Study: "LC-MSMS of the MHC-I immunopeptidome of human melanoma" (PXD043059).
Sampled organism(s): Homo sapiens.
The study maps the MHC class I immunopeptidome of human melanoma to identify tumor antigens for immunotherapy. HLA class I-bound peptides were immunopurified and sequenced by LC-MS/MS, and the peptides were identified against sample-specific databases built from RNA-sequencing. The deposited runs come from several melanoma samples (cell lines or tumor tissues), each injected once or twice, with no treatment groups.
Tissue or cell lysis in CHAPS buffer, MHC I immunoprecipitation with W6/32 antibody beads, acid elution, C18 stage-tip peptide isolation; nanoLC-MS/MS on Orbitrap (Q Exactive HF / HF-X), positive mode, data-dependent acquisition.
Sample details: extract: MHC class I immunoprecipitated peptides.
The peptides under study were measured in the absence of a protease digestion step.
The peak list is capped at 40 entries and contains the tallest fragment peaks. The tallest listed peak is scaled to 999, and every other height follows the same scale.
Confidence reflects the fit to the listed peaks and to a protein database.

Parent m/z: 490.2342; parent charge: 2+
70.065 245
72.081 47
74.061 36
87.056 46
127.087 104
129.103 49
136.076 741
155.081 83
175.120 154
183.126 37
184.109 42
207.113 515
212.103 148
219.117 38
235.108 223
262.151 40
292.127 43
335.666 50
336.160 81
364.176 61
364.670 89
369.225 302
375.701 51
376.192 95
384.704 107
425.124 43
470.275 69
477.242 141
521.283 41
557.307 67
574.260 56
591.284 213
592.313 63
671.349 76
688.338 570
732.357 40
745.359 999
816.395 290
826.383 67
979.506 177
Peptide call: YAGPNTNSR, probability 0.99
Mass error: +2.0 ppm; Cleavages seen: 8 of 8; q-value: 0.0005; Source protein: Probable E3 ubiquitin-protein ligase HECTD4 (HECTD4, Q9Y4D8); Order not fixed by the main ion series: none
Peak assignments:
745.359  y7+
136.076  immonium Y
688.338  y6+
207.113  a2+
816.395  y8+
70.065  immonium P
235.108  b2+
591.284  y5+
175.120  y1+
212.103  internal PN
477.242  y4+
127.087  internal GP-CO
376.192  y3+
364.670  y7-NH3++
155.081  internal GP
336.160  y6-NH3++
364.176  y7-H2O++
574.260  y5-NH3+
335.666  y6-H2O++
87.056  immonium N
292.127  b3+
184.109  internal PN-CO
262.151  y2+
74.061  immonium T